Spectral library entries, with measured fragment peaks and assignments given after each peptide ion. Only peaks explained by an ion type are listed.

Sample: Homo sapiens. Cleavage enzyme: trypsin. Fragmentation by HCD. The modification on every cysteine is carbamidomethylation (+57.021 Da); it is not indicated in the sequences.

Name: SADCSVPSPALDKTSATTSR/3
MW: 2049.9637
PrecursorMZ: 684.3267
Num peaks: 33
131.0813 20 a2
133.0427 7 immonium C(cam)
159.0760 21 b2
169.0966 6 int PA
175.1186 4 y1
185.0916 7 int PS
187.0708 5 int AD
248.0692 5 int CS
274.1025 15 b3
276.0640 10 int DC
345.0853 10 int DCS-H2O
353.1810 4 y7-H2O++
363.0952 4 int DCS
397.2065 3 int PALD
434.1336 4 b4
503.1544 4 b5-H2O
581.2919 4 int PSPALD
602.2230 3 b6-H2O
622.3141 5 y6
624.3313 48 y12++
667.8470 12 y13++
707.3683 7 y14-H2O++
716.3735 100 y14++
723.3600 6 y7
765.9072 10 y15++
809.4189 9 y16++
851.4559 7 y8
889.4375 3 y17++
889.9412 4 y17++ isotope
946.9547 4 y18++
966.4823 7 y9
1247.6550 5 y12
1431.7388 5 y14
Match confidence: secure, 99%

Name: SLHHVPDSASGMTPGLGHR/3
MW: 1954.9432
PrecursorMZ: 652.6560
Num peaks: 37
104.0530 10 immonium M
110.0714 24 immonium H
155.0810 3 int PG
173.1280 7 a2
175.1188 16 y1
237.1343 8 int HV
251.1492 6 int LH
275.1263 3 int HH
290.1152 3 int GMT
318.6816 39 y6++
338.1815 9 b3
369.2019 18 y3
393.6997 3 b7++
428.2087 8 b8-H2O++
437.2132 11 b8++
447.2445 8 a4
463.7278 9 b9-H2O++
472.7329 9 b9++
475.2402 18 b4
482.2832 3 y4
507.2442 13 b10-H2O++
535.7526 21 b11-H2O++
539.3058 19 y5
544.7582 9 b11++
546.3168 3 a5
574.3098 40 b5
636.3559 100 y6
682.8260 3 y14-H2O++
737.4057 21 y7
868.4432 9 y8
925.4781 12 y9
926.4495 9 b9-H2O
944.4659 5 b9
1012.5063 14 y10
1013.4695 8 b10-H2O
1070.5155 3 b11-H2O
1088.5137 14 b11
Match confidence: secure, 99%

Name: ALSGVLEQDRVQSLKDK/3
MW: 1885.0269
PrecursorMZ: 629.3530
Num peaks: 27
129.1034 43 y1-H2O
130.0871 6 y1-NH3
147.1138 8 y1
157.1348 100 a2
185.1297 31 b2
215.1405 3 int LE-CO
243.1359 6 int LE
244.1309 26 y2-H2O
245.1142 3 y2-NH3
262.1418 28 y2
272.1633 3 b3
311.1738 6 b4-H2O
315.1697 7 int VQS
329.2214 3 int SLK
372.2274 6 y3-H2O
390.2400 10 y3
400.2595 3 a5
410.2439 5 b5-H2O
428.2547 3 b5
444.2495 6 int SLKD
503.3273 5 y4
590.3555 9 y5
729.9009 16 y12++
851.4678 20 y15++
973.5828 10 y8
1069.5702 3 b10
1198.6719 5 y10-H2O
Match confidence: secure, 99%